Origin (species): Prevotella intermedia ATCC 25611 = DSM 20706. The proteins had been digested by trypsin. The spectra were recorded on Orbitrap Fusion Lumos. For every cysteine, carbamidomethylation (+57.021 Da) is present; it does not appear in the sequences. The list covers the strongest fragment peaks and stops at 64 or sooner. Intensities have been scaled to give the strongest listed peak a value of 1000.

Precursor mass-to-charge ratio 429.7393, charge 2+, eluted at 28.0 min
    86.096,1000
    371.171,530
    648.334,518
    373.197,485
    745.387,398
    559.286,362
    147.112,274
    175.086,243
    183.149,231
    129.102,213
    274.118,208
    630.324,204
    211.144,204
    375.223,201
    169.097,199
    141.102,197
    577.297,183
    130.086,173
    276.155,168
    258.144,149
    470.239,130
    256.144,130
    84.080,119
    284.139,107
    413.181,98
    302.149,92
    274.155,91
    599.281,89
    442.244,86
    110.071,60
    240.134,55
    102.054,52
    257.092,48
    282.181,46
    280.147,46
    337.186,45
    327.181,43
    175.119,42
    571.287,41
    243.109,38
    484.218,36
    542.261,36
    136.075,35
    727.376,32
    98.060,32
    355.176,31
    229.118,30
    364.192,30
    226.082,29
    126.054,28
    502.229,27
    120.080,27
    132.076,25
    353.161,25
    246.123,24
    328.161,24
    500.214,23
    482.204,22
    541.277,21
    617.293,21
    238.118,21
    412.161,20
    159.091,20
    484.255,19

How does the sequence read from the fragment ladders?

In neutral form, the 2+ precursor at m/z 429.7393 has a mass of 857.464 Da.

The y ladder begins at 19.018 (water plus a proton) and is read from the C-terminus:
y1 147.112: +128.094 = K
y2 276.155: +129.043 = E
y3 375.223: +99.068 = V
y? 577.297: +202.074 = a gap that could be A + M, or D + S
y? 648.334: +71.037 = A
y? 745.387: +97.053 = P
Step from the final y ion to the whole peptide (MH+): 113.08 = L/I

b ions in order from the N-terminus, measured from a proton (1.007):
b2 211.144: +210.137 = a gap that could be L/I + P
b3 282.181: +71.037 = A
b? 484.255: +202.074 = a gap that could be A + M, or D + S
Whole peptide (MH+, less water) minus the last b ion: 356.21 = unidentified residues

From these steps alone: LPA{202.074}VEK. L stands for leucine or isoleucine, which have the same mass.

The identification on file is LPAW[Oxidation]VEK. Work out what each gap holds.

202.074 Da is W[Oxidation], whose residues add up to 202.074.
The peptide's calculated mass is 857.465 Da.

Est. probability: 90%
Fragment annotation: 84.080 imm. K-NH3, 86.096 imm. L/I, 102.054 imm. E, 129.102 y1-H2O, 130.086 y1-NH3, 141.102 int PA-CO, 147.112 y1, 159.091 imm. W, 169.097 int PA, 183.149 a2, 211.144 b2, 229.118 int VE, 246.123 int AW[Oxidation]-CO, 258.144 y2-H2O, 274.118 int AW[Oxidation], 274.155 int W[Oxidation]V-CO, 276.155 y2, 280.147 y4-H2O^2, 282.181 b3, 302.149 int W[Oxidation]V, 364.192 y6-H2O^2, 371.171 int PAW[Oxidation], 373.197 y6^2, 375.223 y3, 470.239 int PAW[Oxidation]V, 484.255 b4, 502.229 int AW[Oxidation]VE, 559.286 y4-H2O, 577.297 y4, 599.281 int PAW[Oxidation]VE, 630.324 y5-H2O, 648.334 y5, 727.376 y6-H2O, 745.387 y6